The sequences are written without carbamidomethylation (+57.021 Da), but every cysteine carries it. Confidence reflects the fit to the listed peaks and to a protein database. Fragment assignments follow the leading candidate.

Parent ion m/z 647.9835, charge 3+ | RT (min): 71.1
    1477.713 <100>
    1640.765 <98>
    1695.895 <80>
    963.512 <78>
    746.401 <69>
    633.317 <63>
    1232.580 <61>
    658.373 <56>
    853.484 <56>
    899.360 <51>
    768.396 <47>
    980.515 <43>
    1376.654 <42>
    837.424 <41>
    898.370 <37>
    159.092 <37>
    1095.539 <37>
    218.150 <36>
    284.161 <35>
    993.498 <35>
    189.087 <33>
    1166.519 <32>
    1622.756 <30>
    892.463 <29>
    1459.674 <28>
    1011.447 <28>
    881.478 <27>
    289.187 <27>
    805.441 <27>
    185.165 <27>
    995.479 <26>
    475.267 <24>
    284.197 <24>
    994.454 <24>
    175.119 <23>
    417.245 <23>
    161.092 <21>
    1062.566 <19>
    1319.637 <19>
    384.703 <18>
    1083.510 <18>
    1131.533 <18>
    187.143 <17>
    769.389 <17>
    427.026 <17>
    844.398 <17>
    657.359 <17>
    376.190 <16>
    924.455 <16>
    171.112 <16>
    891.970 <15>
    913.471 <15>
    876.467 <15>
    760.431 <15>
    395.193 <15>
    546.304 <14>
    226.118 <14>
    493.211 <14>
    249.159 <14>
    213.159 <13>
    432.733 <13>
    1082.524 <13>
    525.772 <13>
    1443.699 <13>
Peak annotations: y2 = 218.150; y3 = 289.187; y4 = 475.267; y5 = 546.304; y7 = 760.431; y9 = 980.515; y10 = 1095.539; y12 = 1319.637; y13 = 1376.654; y14 = 1477.713; y15 = 1640.765; b2 = 189.087; y14-H2O = 1459.674; y15-H2O = 1622.756; b3-H2O = 284.161; a2 = 161.092; imm(W) = 159.092
Candidate sequences:
1. STIYTGSHDGYITAWAAK (prob. 0.99)
Modifications: none; Calculated monoisotopic mass: 1940.9268 Da; Precursor error: +0.9 ppm; Cleavages seen: 12 of 17; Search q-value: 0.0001; Precursor neutral mass: 1940.929 Da; Residues whose order the peaks leave open: S1-T2, S7-H8, G10-Y11, I12-T13, A17-K18

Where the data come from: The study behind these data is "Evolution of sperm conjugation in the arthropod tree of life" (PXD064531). Sample details: organism: Cuerna striata; material: spermatostyles (pooled from several males); extract: SDS-PAGE gel slice, in-gel tryptic digest; fraction: gel slice 2. The peptides result from digestion with trypsin. Note that the instrument was Orbitrap Fusion Lumos.